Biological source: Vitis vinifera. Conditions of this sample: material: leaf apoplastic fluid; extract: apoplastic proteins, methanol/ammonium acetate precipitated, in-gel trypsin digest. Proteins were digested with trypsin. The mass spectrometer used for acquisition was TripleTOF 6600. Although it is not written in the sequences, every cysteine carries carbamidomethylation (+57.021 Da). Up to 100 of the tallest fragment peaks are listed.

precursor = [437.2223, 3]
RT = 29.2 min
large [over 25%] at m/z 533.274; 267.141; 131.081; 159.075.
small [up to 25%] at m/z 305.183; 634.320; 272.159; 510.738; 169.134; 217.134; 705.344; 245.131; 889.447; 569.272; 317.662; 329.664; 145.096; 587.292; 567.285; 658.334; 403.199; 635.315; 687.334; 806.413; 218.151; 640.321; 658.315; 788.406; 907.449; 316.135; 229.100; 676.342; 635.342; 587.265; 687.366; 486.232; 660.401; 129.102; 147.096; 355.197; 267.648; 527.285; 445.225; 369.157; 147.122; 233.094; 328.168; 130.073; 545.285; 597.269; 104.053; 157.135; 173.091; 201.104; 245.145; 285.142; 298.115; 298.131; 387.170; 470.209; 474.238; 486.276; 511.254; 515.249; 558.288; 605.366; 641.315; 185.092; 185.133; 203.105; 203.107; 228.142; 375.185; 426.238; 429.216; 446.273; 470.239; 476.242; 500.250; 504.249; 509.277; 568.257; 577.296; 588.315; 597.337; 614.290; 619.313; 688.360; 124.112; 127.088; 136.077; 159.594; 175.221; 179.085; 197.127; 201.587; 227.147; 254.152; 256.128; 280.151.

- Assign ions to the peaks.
  533.274 (y5); 267.141 (y5++); 131.081 (a2); 159.075 (b2); 305.183 (y3); 634.320 (y6); 272.159 (b3); 510.738 (y10-H2O++); 217.134 (int. LM-CO); 705.344 (y7); 245.131 (int. LM); 889.447 (y9-H2O); 317.662 (y6++); 145.096 (int. TA-CO); 587.292 (b6-H2O); 567.285 (y11-H2O++); 403.199 (b4); 635.315 (y6 iso1); 687.334 (y7-H2O); 806.413 (y8); 218.151 (y2); 658.315 (b7-H2O); 788.406 (y8-H2O); 907.449 (y9); 316.135 (int. PMS); 229.100 (int. PM); 676.342 (b7); 486.232 (b5-H2O); 129.102 (y1-H2O); 267.648 (y5++ iso1); 445.225 (y9-H2O++); 233.094 (int. MT); 104.053 (Imm-M); 173.091 (int. TA); 201.104 (int. PM-CO); 387.170 (int. PMSA); 185.092 (int. TT-H2O); 203.105 (int. TT); 375.185 (int. TTAT); 504.249 (b5); 254.152 (b3-H2O)

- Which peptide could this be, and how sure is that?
  - SALMTTATPMSAK [near certain, 99%]

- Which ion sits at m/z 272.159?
  The peak at m/z 272.159 is assigned to b3, which represents the first 3 residues (SAL), charge 1+.

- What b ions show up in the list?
  b2, b3, b4, b5 and b7.

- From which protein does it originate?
  Cucumisin (VIT_13s0019g02490, F6HNS9), residues 559 to 571; the same sequence is also encoded elsewhere (other genes: 5).

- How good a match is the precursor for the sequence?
  Theoretical m/z = 437.2212, thus error = +2.5 ppm.